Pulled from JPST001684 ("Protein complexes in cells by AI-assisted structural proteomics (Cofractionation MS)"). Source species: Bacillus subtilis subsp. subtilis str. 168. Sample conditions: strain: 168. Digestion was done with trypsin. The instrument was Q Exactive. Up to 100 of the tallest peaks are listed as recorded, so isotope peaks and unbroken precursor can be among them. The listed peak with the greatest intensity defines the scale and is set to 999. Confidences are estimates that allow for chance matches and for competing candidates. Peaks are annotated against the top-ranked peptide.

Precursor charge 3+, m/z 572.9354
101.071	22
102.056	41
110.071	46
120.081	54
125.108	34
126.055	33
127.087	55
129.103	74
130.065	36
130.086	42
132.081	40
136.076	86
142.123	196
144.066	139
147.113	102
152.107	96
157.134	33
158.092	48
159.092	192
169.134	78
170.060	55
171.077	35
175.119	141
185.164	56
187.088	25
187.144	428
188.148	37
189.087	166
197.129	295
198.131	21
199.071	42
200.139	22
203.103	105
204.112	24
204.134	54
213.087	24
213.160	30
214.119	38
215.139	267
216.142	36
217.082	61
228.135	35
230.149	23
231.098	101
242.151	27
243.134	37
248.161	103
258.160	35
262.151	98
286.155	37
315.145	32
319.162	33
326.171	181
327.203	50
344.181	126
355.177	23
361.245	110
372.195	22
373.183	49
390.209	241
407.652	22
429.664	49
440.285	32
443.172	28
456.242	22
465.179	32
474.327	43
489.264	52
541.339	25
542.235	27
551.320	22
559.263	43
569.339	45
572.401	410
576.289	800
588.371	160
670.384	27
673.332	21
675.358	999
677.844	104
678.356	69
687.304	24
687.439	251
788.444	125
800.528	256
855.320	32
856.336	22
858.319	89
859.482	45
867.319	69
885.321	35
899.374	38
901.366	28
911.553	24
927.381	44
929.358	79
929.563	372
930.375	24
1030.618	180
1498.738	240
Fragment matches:
m/z 175.119: y1 +R
m/z 262.151: y2 +S
m/z 390.209: y3 +Q
m/z 576.289: y4 +W
m/z 675.358: y5 +V
m/z 788.444: y6 +I
m/z 859.482: y7 +A
m/z 858.319: b8
m/z 929.358: b9 +A
m/z 158.092: y1-NH3
m/z 372.195: y3-H2O
m/z 373.183: y3-NH3
m/z 559.263: y4-NH3
m/z 901.366: a9
m/z 101.071: immonium Q
m/z 136.076: immonium Y
m/z 159.092: immonium W
Sequence: DTGSPVYNAIVWQSR with an aluminium ion in place of three protons (+23.958 Da); the site is not settled
Confidence in the match: fairly confident, 90%
Not ruled out: none close
Protein: Glycerol kinase (glpK, P18157)
Taxon: Bacillus subtilis
Neutral mass: 1715.784 Da